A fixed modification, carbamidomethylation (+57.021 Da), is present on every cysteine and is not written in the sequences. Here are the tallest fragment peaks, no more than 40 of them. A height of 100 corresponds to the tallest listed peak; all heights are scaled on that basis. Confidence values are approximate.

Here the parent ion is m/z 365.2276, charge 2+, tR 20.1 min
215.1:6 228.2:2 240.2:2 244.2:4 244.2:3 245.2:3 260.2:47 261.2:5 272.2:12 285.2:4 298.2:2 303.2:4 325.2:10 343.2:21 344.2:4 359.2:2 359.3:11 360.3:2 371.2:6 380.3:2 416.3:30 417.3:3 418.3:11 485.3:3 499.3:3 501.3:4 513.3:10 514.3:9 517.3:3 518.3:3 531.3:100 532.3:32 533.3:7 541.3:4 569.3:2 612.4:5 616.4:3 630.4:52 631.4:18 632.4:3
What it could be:
1. VVDGVKL: very strong
Chemical formula: C33H60N8O10; Monoisotopic mass: 728.4432 Da; Precursor mass error: -3.5 ppm; Bonds covered: 5 of 6; Termini: one end was not made by the enzyme
Interpreted peaks:
y2	260.2
a4	343.2
y3	359.3
y3 iso1	360.3
b4	371.2
y4	416.3
y4 iso1	417.3
y5-H2O	513.3
y5	531.3
y5 iso1	532.3
y6-H2O	612.4
y6	630.4
y6 iso1	631.4

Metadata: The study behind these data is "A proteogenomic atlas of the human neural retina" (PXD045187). The sample was prepared from Homo sapiens. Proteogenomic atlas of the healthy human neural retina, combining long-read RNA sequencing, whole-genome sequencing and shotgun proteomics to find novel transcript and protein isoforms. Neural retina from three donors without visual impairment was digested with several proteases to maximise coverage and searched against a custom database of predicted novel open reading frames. Sample conditions: material: neural retina; clinical group: healthy (no visual impairment). Protease used: chymotrypsin. Measured on timsTOF Pro 2. Fragments were measured at unit resolution, so match them within 0.5 m/z.